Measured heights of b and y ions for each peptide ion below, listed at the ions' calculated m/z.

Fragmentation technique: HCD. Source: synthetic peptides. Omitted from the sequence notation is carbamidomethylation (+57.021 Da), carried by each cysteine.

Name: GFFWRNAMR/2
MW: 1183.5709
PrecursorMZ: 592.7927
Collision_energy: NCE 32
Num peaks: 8
175.119 100 y1
205.097 22 b2
306.159 11 y2
490.748 14 y7++
491.239 30 y4
564.282 18 y8++
879.426 18 b7
1010.466 31 b8

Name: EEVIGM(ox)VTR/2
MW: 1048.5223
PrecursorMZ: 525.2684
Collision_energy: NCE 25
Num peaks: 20
175.119 3 y1
259.092 27 b2
261.639 1 y4++
276.167 7 y2
290.150 1 y5++
346.692 18 y6++
358.161 17 b3
375.235 8 y3
396.226 11 y7++
460.747 1 y8++
471.245 2 b4
522.270 7 y4
528.266 1 b5
579.292 100 y5
675.302 1 b6
692.376 45 y6
774.370 1 b7
791.444 20 y7
875.418 1 b8
920.487 1 y8

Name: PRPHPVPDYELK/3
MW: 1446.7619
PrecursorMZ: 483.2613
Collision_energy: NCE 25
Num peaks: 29
147.113 6 y1
244.640 8 b4++
254.161 4 b2
260.197 17 y2
293.166 24 b5++
342.701 82 b6++
351.214 1 b3
382.695 20 y6++
389.239 1 y3
391.227 1 b7++
432.229 1 y7++
448.741 7 b8++
480.755 16 y8++
488.273 66 b4
530.272 4 b9++
552.303 9 y4
585.326 1 b5
594.793 30 b10++
597.811 1 y10++
651.336 4 b11++
667.330 2 y5
675.862 1 y11++
684.394 13 b6
764.383 100 y6
863.451 2 y7
896.474 1 b8
960.504 2 y8
1059.537 1 b9
1188.580 1 b10